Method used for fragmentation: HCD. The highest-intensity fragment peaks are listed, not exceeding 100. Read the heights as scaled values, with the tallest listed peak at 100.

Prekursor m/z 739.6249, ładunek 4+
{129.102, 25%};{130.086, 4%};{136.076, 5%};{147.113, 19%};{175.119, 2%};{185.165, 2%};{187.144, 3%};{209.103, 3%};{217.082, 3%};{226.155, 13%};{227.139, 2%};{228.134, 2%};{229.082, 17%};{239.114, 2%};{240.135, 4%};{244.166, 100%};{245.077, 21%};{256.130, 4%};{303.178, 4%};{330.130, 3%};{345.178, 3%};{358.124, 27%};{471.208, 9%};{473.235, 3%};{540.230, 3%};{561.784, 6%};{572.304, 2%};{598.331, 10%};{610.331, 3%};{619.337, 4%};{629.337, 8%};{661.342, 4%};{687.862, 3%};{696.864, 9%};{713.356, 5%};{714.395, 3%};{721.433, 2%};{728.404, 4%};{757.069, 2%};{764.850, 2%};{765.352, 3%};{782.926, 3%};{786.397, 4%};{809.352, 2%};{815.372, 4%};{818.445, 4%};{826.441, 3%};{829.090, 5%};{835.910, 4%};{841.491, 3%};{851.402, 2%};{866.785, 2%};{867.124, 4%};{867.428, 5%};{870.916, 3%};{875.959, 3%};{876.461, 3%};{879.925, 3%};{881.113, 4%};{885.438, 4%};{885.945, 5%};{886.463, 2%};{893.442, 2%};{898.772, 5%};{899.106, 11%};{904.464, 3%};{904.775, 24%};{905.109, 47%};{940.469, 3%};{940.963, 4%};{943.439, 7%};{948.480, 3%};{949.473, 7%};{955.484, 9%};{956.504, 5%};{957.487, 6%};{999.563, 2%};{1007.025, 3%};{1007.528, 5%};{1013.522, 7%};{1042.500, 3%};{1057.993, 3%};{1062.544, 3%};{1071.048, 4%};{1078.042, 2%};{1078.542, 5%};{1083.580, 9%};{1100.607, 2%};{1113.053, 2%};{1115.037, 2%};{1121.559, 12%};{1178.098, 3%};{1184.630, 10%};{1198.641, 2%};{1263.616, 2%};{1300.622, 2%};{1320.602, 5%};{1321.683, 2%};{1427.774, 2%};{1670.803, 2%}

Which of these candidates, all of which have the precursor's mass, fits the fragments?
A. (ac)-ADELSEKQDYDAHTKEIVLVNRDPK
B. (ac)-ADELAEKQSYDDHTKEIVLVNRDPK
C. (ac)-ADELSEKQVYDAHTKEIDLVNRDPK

Option C: (ac)-ADELSEKQVYDAHTKEIDLVNRDPK. Totals of matched b and y ions: 17 for A, 12 for B and 27 for C.

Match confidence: high, 99%
Assignments:
147.11: y1
244.17: y2
629.34: y5
728.40: y6
841.49: y7
1198.64: y10
1427.77: y12
714.40: y12^2
782.93: y13^2
818.45: y14^2
875.96: y15^2
957.49: y16^2
1007.03: y17^2
1071.05: y18^2
757.07: y19^3
829.09: y21^3
866.79: y22^3
229.08: b2
358.12: b3
471.21: b4
815.37: b7
943.44: b8
1042.50: b9
1320.60: b11
764.85: b13^2
1057.99: b18^2
904.78: b23^3
129.10: y1-H2O
130.09: y1-NH3
226.16: y2-H2O
227.14: y2-NH3
948.48: y16-H2O^2
1062.54: y18-NH3^2
540.23: b5-H2O
870.92: b15-NH3^2
330.13: a3
209.10: internal AH
217.08: internal SE
228.13: internal QV
239.11: internal HT
245.08: internal DE
345.18: internal SEK
473.24: internal SEKQ
136.08: imm. Y
765.35: b13^2 13C
867.12: y22^3 13C
876.46: y15^2 13C
905.11: b23^3 13C
1007.53: y17^2 13C